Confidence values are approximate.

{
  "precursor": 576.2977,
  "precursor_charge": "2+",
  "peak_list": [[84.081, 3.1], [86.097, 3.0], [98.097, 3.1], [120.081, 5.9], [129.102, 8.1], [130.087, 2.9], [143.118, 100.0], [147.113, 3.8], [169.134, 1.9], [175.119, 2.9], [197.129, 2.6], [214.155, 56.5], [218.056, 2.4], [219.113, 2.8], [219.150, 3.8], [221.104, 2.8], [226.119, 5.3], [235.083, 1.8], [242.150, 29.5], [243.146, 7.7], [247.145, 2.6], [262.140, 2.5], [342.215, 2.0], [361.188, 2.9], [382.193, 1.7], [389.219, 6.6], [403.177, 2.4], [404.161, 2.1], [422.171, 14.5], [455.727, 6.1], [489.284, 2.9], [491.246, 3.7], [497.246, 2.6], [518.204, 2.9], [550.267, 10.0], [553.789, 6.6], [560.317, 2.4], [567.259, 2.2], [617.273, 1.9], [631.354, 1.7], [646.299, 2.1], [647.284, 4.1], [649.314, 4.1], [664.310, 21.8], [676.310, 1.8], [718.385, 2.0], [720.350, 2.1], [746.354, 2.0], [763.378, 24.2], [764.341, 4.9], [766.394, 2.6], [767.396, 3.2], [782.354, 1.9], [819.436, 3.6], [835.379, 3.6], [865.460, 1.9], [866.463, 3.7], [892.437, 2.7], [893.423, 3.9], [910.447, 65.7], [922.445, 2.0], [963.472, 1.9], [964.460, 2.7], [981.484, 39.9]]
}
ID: unknown
Neutral mass: 1150.581 Da

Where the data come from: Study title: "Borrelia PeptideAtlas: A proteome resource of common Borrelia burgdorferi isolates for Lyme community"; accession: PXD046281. Origin (species): Borreliella burgdorferi.